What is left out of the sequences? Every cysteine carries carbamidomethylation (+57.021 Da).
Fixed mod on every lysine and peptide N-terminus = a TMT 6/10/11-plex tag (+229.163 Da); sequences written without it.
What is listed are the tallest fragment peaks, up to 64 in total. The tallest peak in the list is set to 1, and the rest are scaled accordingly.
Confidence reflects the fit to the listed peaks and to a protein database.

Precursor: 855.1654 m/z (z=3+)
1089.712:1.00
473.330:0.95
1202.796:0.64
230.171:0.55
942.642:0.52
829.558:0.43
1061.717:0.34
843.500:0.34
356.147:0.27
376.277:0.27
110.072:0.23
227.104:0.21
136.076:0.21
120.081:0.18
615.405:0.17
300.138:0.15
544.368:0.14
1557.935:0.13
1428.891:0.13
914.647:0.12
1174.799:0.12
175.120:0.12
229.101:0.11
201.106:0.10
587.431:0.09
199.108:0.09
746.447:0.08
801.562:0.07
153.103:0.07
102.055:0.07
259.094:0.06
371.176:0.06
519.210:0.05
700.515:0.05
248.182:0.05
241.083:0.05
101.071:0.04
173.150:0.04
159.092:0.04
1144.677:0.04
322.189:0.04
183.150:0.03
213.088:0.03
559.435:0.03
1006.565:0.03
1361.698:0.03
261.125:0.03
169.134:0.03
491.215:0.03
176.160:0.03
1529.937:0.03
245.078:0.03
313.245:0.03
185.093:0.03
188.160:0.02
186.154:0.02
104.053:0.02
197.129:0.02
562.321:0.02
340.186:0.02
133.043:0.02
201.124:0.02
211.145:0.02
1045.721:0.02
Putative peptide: KLELFLPEEYPMAAPK (prob. 0.99)
Chemical formula: C113[13C]12H198N21[15N]3O30S | Precursor mass error: +0.1 ppm | Cleavages seen: 14 of 15 | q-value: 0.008 | Organism: Homo sapiens | Observed mass: 2562.474 Da | Specificity: one end was not made by the enzyme | Residues the ladder does not order: P7-E8
What each peak is: 376.277 [y1]; 473.330 [y2]; 544.368 [y3]; 615.405 [y4]; 746.447 [y5]; 843.500 [y6]; 1006.565 [y7]; 1361.698 [y10]; 587.431 [b1]; 700.515 [b2]; 829.558 [b3]; 942.642 [b4]; 1089.712 [b5]; 1202.796 [b6]; 1428.891 [b8]; 1557.935 [b9]; 559.435 [a1]; 801.562 [a3]; 914.647 [a4]; 1061.717 [a5]; 1174.799 [a6]; 1529.937 [a9]; 183.150 [int LP-28]; 199.108 [int PE-28]; 201.106 [int PM-28]; 211.145 [int LP]; 227.104 [int PE]; 229.101 [int PM]; 241.083 [int EE-18]; 259.094 [int EE]; 261.125 [int YP]; 300.138 [int PMA]; 340.186 [int LPE]; 356.147 [int PEE]; 371.176 [int PMAA]; 519.210 [int PEEY]; 102.055 [Imm-E]; 104.053 [Imm-M]; 120.081 [Imm-F]; 136.076 [Imm-Y]; 230.171 [whole tag]

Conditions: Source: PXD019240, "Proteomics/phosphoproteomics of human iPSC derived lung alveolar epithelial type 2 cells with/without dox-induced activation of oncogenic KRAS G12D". Sample organism: Homo sapiens. The sample: strain: iPSC line with NKX2-1 GFP and SFTPC tdTomato reporters; material: iPSC-derived alveolar epithelial type 2 cells; genotype: doxycycline-inducible KRAS G12D in AAVS1; extract: whole proteome; tmt mix: doxycycline vs vehicle. enzyme=trypsin. Instrument: Q Exactive HF-X. Fragment m/z values are singly charged equivalents where a charge could be assigned, and as recorded otherwise.